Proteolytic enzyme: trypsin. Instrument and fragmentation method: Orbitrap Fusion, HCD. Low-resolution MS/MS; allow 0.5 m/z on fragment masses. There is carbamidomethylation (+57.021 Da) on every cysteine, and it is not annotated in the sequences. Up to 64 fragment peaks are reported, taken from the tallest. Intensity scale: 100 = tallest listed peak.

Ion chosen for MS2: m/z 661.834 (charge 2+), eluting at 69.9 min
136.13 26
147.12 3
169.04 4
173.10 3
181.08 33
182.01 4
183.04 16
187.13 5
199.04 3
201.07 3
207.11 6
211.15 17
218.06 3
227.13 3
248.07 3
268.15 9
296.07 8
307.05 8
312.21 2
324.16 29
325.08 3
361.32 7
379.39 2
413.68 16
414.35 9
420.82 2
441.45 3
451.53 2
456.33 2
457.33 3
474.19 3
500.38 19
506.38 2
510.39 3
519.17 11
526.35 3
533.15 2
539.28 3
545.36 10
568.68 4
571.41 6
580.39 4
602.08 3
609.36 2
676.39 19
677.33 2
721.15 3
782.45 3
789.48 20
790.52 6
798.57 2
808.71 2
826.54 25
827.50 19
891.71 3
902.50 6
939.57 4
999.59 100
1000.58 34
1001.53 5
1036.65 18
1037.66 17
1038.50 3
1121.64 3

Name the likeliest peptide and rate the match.
YCPLLMAIGER
Est. probability: 99%

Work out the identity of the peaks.
  361.32 y3
  474.19 y4
  545.36 y5
  676.39 y6
  789.48 y7
  902.50 y8
  999.59 y9
  500.38 y9++
  580.39 y10++
  324.16 b2
  456.33 y4-H2O
  457.33 y4-NH3
  296.07 a2
  506.38 a4
  677.33 y6 isotope
  790.52 y7 isotope
  1000.58 y9 isotope